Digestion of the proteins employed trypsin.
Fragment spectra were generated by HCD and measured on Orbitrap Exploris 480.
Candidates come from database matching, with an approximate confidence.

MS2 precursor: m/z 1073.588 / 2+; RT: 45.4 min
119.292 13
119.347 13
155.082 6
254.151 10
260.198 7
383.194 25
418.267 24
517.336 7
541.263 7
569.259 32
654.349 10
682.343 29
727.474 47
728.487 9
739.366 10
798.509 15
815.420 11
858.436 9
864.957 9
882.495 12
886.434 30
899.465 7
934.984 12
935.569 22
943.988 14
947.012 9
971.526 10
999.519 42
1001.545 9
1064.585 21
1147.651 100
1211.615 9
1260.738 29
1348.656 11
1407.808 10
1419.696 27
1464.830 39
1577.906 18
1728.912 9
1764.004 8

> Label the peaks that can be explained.
260.198: y2
418.267: y4
517.336: y5
727.474: y7
798.509: y8
935.569: y9
1147.651: y11
1260.738: y12
1407.808: y13
1464.830: y14
1577.906: y15
882.495: y17^2+
947.012: y18^2+
155.082: b2
254.151: b3
383.194: b4
569.259: b6
682.343: b7
739.366: b8
886.434: b9
999.519: b10
1348.656: b13
1419.696: b14
815.420: b16^2+
1728.912: b17
864.957: b17^2+
943.988: b19^2+
899.465: b18-18^2+
934.984: b19-18^2+
541.263: a6
654.349: a7
858.436: a9
971.526: a10
1064.585: parent-18^2+

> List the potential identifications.
PGVEGELGFLPDHAPLVSALK - near certain, 99%

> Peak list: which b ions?
b2, b3, b4, b6, b7, b8, b9, b10, b13, b14, b16, b17 and b19.